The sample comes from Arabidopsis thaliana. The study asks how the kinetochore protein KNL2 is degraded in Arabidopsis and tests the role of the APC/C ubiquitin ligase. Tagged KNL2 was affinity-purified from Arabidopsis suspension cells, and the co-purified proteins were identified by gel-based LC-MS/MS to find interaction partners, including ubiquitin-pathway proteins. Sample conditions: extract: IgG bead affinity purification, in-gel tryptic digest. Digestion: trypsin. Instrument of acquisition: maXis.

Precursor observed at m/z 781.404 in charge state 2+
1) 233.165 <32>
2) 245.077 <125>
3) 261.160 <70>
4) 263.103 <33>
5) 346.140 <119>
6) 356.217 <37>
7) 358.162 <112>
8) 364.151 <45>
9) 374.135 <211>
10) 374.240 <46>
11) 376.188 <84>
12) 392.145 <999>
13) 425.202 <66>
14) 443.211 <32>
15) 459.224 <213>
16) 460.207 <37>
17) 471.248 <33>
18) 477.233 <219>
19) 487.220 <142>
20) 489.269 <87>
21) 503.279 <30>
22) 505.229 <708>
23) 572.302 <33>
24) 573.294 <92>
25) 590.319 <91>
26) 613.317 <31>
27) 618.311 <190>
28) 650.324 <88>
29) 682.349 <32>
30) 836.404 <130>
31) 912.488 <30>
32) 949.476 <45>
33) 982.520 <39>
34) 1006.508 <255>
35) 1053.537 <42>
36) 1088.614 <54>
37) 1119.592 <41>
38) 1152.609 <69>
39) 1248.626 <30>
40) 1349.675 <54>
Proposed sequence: [Acetyl]-VATELGLWQEAFR (85%)
Molecular formula: C72H108N18O21
Calculated monoisotopic mass: 1560.7936 Da
Matched intensity: 17%
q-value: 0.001
Observed mass: 1560.793 Da
Order not fixed by the main ion series: V1-A2, Q9-R13
Identified fragments:
650.324  y5
836.404  y6
949.476  y7
1006.508  y8
1119.592  y9
1248.626  y10
1349.675  y11
443.211  b4
613.317  b6
912.488  b8
425.202  b4-H2O